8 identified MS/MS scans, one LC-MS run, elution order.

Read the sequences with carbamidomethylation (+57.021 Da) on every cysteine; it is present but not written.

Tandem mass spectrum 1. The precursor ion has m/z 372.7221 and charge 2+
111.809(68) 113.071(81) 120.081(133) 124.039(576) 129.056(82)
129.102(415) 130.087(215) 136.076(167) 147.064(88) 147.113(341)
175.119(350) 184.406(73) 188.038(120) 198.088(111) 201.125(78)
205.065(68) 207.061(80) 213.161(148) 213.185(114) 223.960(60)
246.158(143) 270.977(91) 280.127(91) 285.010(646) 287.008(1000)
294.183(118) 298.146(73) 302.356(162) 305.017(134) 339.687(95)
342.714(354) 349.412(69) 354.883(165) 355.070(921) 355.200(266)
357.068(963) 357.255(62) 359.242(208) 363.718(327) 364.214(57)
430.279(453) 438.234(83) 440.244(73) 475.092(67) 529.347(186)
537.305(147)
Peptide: QSVALAR
Confidence: 0.98
Monoisotopic mass: 743.4290 Da
Assigned peaks: y4 430.279 | y1 175.119 | precursor-H2O^2 363.718 | y3 359.242 | y5 529.347 | y2 246.158 | b2-H2O 198.088 | precursor-NH3^2 364.214

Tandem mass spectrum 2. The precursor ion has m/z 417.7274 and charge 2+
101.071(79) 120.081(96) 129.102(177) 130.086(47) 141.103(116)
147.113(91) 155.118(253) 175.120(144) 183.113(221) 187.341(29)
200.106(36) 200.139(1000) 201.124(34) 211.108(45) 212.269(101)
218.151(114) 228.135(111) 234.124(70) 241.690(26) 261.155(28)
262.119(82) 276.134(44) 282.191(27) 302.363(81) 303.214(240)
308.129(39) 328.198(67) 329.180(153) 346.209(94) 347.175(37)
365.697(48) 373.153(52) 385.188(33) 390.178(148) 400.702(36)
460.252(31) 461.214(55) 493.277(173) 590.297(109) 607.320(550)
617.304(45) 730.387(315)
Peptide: NINFQAK
Confidence: 0.98
Monoisotopic mass: 833.4396 Da
Assigned peaks: a2 200.139 | y5 607.320 | y1-H2O 129.102 | y4 493.277 | y3-NH3 329.180 | int(NFQ) 390.178 | y2 218.151 | b2 228.135 | y5-NH3 590.297 | F immonium 120.081 | y3 346.209 | y1 147.113 | int(NF) 262.119 | Q immonium 101.071 | int(NF-CO) 234.124 | y3-H2O 328.198 | int(NFQA) 461.214 | y1-NH3 130.086 | b2-NH3 211.108 | b5 617.304 | int(FQ) 276.134 | y2-NH3 201.124

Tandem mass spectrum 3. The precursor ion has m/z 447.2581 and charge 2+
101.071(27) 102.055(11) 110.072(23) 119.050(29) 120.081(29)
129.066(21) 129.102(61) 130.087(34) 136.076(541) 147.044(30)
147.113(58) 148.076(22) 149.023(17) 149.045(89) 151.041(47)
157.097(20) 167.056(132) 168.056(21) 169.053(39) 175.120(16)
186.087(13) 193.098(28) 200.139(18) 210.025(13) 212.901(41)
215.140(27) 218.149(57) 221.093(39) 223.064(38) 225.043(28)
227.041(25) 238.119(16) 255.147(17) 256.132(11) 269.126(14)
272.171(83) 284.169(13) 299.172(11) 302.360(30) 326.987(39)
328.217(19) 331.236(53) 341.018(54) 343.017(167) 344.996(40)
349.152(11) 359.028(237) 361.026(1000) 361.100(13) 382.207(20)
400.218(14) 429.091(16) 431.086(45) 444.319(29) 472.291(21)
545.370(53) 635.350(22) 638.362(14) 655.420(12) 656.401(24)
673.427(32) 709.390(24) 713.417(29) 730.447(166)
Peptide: YGQTLLAK
Confidence: 0.99
Monoisotopic mass: 892.5018 Da
Assigned peaks: Y immonium 136.076 | y7 730.447 | y1-H2O 129.102 | y1 147.113 | y2 218.149 | y5 545.370 | y3 331.236 | b2 221.093 | y1-NH3 130.087 | y6 673.427 | y7-NH3 713.417 | y4 444.319 | a2 193.098 | Q immonium 101.071 | y6-NH3 656.401 | y6-H2O^2 328.217 | y2-H2O 200.139 | int(GQTL) 400.218 | y6-H2O 655.420 | b3 349.152

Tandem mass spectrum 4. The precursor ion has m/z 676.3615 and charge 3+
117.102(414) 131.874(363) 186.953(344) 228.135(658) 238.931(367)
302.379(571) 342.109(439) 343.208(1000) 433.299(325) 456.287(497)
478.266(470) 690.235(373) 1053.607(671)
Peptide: VQNFDQNKLNEQILPAR
Confidence: 0.90
Monoisotopic mass: 2026.0596 Da
Assigned peaks: y3 343.208 | y9 1053.607 | b2 228.135 | y4 456.287

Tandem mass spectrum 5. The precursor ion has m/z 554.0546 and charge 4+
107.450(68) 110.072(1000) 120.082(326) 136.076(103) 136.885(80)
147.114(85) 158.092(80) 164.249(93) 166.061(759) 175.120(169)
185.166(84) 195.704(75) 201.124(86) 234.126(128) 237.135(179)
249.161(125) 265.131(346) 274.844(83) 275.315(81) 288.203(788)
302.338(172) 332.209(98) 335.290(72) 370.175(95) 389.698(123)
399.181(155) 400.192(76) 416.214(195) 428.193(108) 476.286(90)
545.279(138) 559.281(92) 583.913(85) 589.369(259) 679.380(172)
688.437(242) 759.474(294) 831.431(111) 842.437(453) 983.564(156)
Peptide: NFHLVHPSANISHAVLSTIR
Confidence: 0.90
Monoisotopic mass: 2212.1865 Da
Assigned peaks: H immonium 110.072 | y2 288.203 | F immonium 120.082 | y7 759.474 | y5 589.369 | y6 688.437 | int(VH) 237.135 | y1 175.120 | y9 983.564 | b3 399.181 | a2 234.126 | int(PSAN) 370.175 | b10^2 559.281 | y4 476.286 | int(IS) 201.124 | y1-NH3 158.092

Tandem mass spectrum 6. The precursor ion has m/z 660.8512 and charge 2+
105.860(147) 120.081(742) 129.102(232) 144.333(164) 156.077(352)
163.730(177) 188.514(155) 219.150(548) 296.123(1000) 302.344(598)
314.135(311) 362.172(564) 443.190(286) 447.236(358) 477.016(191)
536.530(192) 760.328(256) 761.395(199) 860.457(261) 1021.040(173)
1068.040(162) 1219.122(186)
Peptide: VFDVVSQVWNK
Confidence: 0.90
Monoisotopic mass: 1319.6874 Da
Assigned peaks: F immonium 120.081 | b3 362.172 | a2 219.150 | y3 447.236 | y7 860.457 | y1-H2O 129.102 | y6 761.395

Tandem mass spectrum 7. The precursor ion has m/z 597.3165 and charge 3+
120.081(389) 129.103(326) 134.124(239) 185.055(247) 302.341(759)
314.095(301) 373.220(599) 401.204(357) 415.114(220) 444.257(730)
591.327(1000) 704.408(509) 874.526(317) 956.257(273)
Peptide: DSELDIKDGILFAPTR
Confidence: 0.90
Monoisotopic mass: 1788.9258 Da
Assigned peaks: y5 591.327 | y4 444.257 | y3 373.220 | y6 704.408 | F immonium 120.081 | b7^2 401.204 | b3-H2O 314.095 | b2-H2O 185.055

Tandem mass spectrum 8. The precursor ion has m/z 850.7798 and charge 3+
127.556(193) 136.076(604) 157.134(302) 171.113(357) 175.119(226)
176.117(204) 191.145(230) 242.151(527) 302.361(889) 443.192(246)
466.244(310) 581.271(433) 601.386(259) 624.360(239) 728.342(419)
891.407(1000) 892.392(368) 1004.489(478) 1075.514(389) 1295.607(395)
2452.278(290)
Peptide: GLAITTAIAALSATGYAIYFDYQR
Confidence: 0.90
Monoisotopic mass: 2549.3166 Da
Assigned peaks: y6 891.407 | Y immonium 136.076 | b3 242.151 | y7 1004.489 | y4 581.271 | y5 728.342 | y10 1295.607 | y8 1075.514 | b2 171.113 | y3 466.244 | y1 175.119

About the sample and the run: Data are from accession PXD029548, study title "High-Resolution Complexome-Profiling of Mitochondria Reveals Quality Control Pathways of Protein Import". The specimen is from Saccharomyces cerevisiae. Mitochondria (1 mg) isolated by differential centrifugation, solubilised in 1% digitonin, separated by blue native gradient PAGE, cryo-sliced (300 µm); slices digested and analysed by LC-MS/MS on an Orbitrap Exploris 480. Cleavage enzyme: trypsin. Spectra from Orbitrap Exploris 480.